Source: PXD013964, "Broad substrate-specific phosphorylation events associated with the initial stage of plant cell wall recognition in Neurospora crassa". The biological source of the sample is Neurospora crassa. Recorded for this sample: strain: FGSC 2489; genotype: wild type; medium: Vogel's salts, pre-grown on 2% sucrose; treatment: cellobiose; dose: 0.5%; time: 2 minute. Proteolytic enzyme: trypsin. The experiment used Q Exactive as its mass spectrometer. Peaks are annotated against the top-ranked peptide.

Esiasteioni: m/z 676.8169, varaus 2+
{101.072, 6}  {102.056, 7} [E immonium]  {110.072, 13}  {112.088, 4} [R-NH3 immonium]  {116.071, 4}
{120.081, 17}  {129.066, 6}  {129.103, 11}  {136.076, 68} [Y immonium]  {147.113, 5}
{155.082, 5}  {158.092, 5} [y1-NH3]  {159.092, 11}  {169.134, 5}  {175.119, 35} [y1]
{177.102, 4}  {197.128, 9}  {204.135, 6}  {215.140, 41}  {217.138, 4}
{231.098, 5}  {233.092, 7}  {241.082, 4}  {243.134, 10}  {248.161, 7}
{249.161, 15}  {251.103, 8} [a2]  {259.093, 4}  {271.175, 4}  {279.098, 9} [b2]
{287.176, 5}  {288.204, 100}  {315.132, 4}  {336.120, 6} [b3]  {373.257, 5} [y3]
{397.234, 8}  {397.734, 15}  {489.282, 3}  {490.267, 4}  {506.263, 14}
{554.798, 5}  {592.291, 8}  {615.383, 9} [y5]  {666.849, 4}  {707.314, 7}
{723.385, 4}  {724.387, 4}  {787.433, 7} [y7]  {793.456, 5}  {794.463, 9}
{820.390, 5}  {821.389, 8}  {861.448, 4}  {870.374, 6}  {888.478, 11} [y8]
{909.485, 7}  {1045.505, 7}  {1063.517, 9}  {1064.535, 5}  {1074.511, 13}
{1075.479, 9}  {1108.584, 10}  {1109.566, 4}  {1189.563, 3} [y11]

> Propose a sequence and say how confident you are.
YDGETGDLEVVR (prob. 0.99)

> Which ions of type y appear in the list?
y1, y3, y5, y7, y8 and y11.

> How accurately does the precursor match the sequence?
Using the theoretical m/z of 676.8201, one obtains an error of -4.7 ppm.

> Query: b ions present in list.
b2 and b3.